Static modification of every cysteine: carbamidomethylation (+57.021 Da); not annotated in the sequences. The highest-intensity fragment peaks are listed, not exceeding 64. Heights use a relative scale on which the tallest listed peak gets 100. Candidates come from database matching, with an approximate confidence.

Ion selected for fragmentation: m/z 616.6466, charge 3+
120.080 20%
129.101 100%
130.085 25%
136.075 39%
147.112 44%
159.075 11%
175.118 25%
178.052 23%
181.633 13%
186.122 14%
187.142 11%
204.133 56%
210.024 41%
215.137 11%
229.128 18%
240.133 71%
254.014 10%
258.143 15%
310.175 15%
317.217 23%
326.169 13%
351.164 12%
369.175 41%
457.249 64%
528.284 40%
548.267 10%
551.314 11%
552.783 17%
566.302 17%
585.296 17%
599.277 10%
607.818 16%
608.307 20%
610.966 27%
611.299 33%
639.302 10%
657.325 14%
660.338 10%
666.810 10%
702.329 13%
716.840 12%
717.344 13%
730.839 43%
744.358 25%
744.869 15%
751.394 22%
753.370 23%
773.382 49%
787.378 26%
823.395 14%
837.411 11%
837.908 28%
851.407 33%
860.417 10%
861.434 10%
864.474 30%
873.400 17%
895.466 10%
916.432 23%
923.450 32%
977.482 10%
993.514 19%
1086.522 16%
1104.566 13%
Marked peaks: -
Candidate peptides: unassigned
Precursor neutral mass: 1846.918 Da

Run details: The sample comes from Mus musculus. Conditions of this sample: material: keratinocytes; genotype: Cre-inducible TurboID-MAP3K1 transgenic. The protein sample was treated with trypsin for digestion. Fragmentation: HCD; instrument: Orbitrap Eclipse.